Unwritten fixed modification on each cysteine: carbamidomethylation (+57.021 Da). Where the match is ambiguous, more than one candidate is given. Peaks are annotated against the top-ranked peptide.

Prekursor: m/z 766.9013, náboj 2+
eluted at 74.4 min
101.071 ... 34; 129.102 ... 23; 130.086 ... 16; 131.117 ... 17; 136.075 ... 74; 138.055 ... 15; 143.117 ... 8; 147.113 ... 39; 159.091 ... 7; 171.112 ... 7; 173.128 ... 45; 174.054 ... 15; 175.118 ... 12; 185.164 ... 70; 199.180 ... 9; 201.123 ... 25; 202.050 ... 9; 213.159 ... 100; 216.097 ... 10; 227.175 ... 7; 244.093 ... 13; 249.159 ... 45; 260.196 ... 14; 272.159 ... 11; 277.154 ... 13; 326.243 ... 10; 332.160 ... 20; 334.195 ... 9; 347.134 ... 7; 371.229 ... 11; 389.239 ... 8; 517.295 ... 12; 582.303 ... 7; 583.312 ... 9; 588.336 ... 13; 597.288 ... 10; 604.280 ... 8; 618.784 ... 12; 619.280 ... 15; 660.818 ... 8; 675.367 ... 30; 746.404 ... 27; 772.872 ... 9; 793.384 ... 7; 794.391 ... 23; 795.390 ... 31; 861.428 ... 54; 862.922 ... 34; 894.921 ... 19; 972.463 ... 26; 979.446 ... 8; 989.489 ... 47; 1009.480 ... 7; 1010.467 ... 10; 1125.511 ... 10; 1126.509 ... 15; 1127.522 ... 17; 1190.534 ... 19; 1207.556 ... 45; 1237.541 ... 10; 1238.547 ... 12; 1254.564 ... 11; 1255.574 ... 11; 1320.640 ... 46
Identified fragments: y1 147.113, y2 260.196, y3 389.239, y4 517.295, y5 588.336, y6 675.367, y7 746.404, y8 861.428, y9 989.489, y10 1207.556, y10++ 604.280, y11 1320.640, y11++ 660.818, b2 213.159, b3 326.243, y1-H2O 129.102, y1-NH3 130.086, y3-H2O 371.229, y9-NH3 972.463, y10-NH3 1190.534, a2 185.164, int. LL-CO 199.180, int. QD-CO 216.097, int. LL 227.175, int. QD 244.093, int. LW[Dioxidation] 332.160, int. W[Dioxidation]Q 347.134, Imm-Q 101.071, Imm-W 159.091
Candidates:
1) VLLW[Dioxidation]QDASAQEIK, probability 0.90
Modified residues: dioxidation on W4; Chemical formula: C68H109N17O23; Calculated mass: 1531.7882 Da; Error: -0.1 ppm; Intensity explained: 55%; Bonds covered: 11 of 12; Neutral mass: 1531.788 Da

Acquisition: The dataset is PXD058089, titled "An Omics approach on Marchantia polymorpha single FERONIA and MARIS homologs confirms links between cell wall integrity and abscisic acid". This one is from Marchantia polymorpha. Recorded for this sample: run type: fraction series; material: thallus with rhizoids; pooled conditions: Tak-1, Tak-2, Mpfer-1, Mpmri-1; extract: strong cation exchange fractionation; fraction: SCX fraction 7. Digestion: trypsin. Run on Q Exactive Plus, fragmented with HCD.